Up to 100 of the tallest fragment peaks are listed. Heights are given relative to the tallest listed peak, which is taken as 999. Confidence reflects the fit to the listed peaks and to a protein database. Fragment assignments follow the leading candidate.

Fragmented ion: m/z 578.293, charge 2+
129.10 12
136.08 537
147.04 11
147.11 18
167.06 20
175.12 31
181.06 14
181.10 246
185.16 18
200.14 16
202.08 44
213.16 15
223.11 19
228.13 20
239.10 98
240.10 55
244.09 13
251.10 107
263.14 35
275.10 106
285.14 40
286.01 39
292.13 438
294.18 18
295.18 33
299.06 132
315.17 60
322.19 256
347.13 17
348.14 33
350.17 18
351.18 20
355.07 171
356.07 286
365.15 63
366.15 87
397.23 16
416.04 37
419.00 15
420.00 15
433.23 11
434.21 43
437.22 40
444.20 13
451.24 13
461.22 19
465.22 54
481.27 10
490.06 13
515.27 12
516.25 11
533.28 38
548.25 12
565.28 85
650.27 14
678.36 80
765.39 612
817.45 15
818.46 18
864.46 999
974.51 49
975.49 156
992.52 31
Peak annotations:
- imm(Y), 136.08
- y1, 175.12
- int. QV-28, 200.14
- int. QV, 228.13
- int. QD, 244.09
- b2-17, 275.10
- b2, 292.13
- int. QVS, 315.17
- y2, 322.19
- y3, 437.22
- y4-17, 548.25
- y4, 565.28
- y5, 678.36
- y6, 765.39
- y7, 864.46
- y8-18, 974.51
- y8-17, 975.49
- y8, 992.52
Interpretation: YQVSIQDFR, probability 0.99
Modifications: none; Chemical formula: C52H78N14O16; Calculated mass: 1154.5720 Da; Matched intensity: 63%; Bonds covered: 8 of 8; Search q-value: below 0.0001; From protein: Succinate--CoA ligase [GDP-forming] subunit beta, mitochondrial (LOC113492603, A0A7E5VCC1); Residues: 44-52; Precursor neutral mass: 1154.571 Da; Residues the ladder does not order: none

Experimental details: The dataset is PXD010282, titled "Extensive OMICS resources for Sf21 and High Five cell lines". Organisms in this study: Spodoptera frugiperda and Trichoplusia ni. Conditions of this sample: strain: High Five; material: cells; extract: tryptic peptides, high pH reversed-phase prefractionated; method: MaxQuant Andromeda peak list, HCD FTMS. For digestion, trypsin was used. Peaks come from MaxQuant's processed lists, in which most multiply charged fragments are given as 1+.